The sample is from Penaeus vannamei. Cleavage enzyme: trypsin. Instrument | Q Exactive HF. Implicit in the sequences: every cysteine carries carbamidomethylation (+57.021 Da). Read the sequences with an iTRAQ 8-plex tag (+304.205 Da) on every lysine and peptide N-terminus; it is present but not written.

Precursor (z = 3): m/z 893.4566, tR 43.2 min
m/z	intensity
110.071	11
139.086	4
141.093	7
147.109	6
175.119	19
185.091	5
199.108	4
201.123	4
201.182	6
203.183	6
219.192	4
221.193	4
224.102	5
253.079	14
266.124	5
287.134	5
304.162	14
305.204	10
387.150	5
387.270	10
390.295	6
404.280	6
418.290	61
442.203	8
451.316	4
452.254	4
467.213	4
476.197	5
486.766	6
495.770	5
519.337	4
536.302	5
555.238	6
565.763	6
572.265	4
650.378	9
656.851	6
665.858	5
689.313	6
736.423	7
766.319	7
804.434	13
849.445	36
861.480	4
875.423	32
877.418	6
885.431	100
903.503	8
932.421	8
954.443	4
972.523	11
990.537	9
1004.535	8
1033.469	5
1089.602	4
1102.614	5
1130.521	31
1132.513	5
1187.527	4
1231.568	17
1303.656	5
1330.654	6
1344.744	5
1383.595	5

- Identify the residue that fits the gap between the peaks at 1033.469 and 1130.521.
  The residue mass of proline (P) is 97.053, which matches the gap of 97.052.

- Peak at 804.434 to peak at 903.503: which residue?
  A difference of 99.069 is observed; it matches valine (V), residue mass 99.068.

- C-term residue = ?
  A, alanine.

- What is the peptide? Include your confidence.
  1) LPSSDVSVGTTVTPTGWGRPSDSA	0.99

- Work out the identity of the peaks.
  387.150 → int(PSSD)
390.295 → a1
418.290 → b1
476.197 → y5
565.763 → y11++
689.313 → y7
804.434 → b5
903.503 → b6
932.421 → y9
972.523 → b7-H2O
990.537 → b7
1033.469 → y10
1089.602 → b8
1130.521 → y11
1231.568 → y12
1330.654 → y13

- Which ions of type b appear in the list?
  b1, b5, b6, b7 and b8.